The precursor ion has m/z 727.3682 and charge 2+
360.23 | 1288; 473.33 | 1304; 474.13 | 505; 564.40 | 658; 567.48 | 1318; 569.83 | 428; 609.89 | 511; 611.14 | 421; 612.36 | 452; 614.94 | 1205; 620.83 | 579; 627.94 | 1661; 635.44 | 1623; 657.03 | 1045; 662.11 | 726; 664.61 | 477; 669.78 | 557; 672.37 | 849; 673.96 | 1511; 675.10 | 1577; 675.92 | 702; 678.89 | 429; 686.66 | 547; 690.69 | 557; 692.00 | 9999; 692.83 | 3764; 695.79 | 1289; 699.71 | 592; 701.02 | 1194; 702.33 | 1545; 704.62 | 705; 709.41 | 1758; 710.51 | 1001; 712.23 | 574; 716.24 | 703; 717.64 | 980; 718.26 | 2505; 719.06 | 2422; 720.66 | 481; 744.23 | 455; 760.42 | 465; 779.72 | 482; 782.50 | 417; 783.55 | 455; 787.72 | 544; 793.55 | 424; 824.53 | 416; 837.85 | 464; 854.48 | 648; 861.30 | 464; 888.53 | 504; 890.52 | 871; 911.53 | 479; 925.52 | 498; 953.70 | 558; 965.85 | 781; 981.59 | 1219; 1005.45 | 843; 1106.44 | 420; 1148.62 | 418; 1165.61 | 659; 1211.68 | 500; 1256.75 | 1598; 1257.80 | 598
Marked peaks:
  360.23 y3+ +ANR
  473.33 y4+ +L
  702.33 y6+ +TQ
  890.52 y8+ +ST
  1005.45 y9+ +D
  635.44 y11++ +YT
  564.40 b5+
  981.59 b9+
  1165.61 b11+ +LA
  1148.62 b11-NH3+
  718.26 precursor-H2O++
Candidate: LAYTDSTTQLANR, probability 99%
Mods: none | Precursor mass error: +0.7 ppm | Intensity explained: 20% | Bond coverage: 7 of 12 | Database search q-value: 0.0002 | Residues the ladder does not order: L1-A2, Y3-T4, S6-T7, T8-Q9, N12-R13

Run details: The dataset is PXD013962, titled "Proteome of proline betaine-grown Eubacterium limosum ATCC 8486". The sample material stems from Eubacterium limosum. Conditions of this sample: strain: ATCC 8486; material: cells; medium: defined medium with 50 mM proline betaine; treatment: growth substrate proline betaine. Protease for the digest: trypsin. Tandem mass spectra were obtained on Orbitrap Fusion. Low-resolution MS/MS; allow 0.5 m/z on fragment masses.